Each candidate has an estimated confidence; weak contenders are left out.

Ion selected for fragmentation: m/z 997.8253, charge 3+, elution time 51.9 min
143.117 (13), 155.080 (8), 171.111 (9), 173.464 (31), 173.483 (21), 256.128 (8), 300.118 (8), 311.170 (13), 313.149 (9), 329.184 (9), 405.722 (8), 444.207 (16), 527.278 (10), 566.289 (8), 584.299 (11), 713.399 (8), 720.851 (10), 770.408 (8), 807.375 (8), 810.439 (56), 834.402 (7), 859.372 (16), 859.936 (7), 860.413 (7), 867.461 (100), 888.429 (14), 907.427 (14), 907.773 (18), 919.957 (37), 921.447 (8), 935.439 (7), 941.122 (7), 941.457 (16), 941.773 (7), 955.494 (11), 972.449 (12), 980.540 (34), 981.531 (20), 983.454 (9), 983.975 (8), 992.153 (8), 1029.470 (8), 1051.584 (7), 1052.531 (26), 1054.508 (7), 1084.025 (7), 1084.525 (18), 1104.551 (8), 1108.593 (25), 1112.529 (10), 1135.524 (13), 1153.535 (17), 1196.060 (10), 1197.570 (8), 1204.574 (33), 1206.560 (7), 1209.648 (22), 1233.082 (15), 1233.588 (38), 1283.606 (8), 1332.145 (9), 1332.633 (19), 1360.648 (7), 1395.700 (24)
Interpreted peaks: -
Rank 1: unidentified
Observed mass: 2990.454 Da

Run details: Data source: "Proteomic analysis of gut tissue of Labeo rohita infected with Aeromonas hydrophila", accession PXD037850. The sample material stems from Labeo rohita. Sample conditions: material: intestine tissue; treatment: vehicle (PBS injection); time: 48 hours post infection. The protease used was trypsin. Acquisition: HCD on Orbitrap Fusion.